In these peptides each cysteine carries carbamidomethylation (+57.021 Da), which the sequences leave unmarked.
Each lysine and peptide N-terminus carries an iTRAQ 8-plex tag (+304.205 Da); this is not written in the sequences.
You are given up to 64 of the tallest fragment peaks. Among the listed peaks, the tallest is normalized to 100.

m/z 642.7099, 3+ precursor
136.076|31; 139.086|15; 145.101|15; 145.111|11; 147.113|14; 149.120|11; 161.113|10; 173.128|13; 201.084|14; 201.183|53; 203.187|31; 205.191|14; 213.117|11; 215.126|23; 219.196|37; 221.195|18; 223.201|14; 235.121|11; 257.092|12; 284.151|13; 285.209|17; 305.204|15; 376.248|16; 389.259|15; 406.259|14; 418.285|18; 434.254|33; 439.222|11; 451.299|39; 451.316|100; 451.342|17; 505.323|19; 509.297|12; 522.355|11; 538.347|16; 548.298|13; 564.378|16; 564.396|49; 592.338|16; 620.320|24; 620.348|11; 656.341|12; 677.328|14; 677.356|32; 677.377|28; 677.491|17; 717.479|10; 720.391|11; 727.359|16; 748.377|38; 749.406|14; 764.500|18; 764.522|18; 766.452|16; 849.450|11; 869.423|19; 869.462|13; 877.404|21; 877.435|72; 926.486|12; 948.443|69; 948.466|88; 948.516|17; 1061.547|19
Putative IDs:
1) EWGAEALTSLIK, probability 99%
PTMs: only the fixed ones; Monoisotopic mass: 1925.1083 Da; Precursor error: -0.2 ppm; Share of listed intensity explained: 32%; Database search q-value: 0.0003; Protein's organism: Felis catus; Observed mass: 1925.108 Da; Order not fixed by the main ion series: W2-G3, A4-E5
Peak labels:
* 451.316 = y1
* 948.466 = b6
* 877.435 = b5
* 564.396 = y2
* 434.254 = b1
* 677.356 = b3
* 1061.547 = b7
* 764.522 = y4
* 677.491 = y3
* 592.338 = a2
* 406.259 = a1

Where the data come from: The biological source of the sample is Felis catus. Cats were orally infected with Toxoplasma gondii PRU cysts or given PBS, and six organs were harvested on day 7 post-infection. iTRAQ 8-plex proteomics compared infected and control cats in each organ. The proteins had been digested by trypsin. MS used: TripleTOF 5600.